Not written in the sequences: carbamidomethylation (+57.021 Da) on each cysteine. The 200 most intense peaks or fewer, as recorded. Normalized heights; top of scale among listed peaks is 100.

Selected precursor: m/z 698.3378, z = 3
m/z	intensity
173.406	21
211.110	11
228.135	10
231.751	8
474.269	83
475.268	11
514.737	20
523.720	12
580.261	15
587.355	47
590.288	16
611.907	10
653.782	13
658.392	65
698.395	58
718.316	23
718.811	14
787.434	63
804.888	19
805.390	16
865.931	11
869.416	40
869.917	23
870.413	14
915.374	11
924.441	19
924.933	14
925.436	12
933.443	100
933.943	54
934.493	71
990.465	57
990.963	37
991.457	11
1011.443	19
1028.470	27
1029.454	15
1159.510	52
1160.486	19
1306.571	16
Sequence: LNQEEREEMFEALGIER
Estimated confidence: 99%
Mods: none
Elemental formula: C88H141N25O32S
Monoisotopic mass: 2091.9895 Da
Intensity explained: 75%
Bonds covered: 10 of 16
Source protein: Ribosome-binding ATPase YchF (ychF, A0A0D8FXZ4)
Neutral mass: 2091.992 Da
Order not fixed by the main ion series: E5-E8, G14-R17
Labelled peaks: 211.110: b2-NH3; 228.135: b2; 474.269: y4; 475.268: y4 isotope; 514.737: b8 2+; 580.261: b9 2+; 587.355: y5; 658.392: y6; 718.316: b11 2+; 718.811: b11 2+ isotope; 787.434: y7; 804.888: y13 2+; 805.390: y13 2+ isotope; 869.416: y14 2+; 869.917: y14 2+ isotope; 870.413: y14 2+ 2nd isotope; 924.441: y15-H2O 2+; 933.443: y15 2+; 933.943: y15 2+ isotope; 990.465: y16 2+; 990.963: y16 2+ isotope; 991.457: y16 2+ 2nd isotope; 1011.443: b8-NH3; 1028.470: b8; 1159.510: b9; 1306.571: b10

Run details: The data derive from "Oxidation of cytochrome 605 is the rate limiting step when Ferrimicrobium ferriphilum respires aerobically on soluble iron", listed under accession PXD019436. The sample was taken from Ferrimicrobium acidiphilum DSM 19497. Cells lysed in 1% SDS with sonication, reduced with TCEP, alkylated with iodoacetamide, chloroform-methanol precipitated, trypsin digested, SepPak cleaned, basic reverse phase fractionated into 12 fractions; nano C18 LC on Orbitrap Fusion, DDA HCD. Proteins were cut into peptides with trypsin. For these measurements the instrument was Orbitrap Fusion and fragmentation was done by HCD.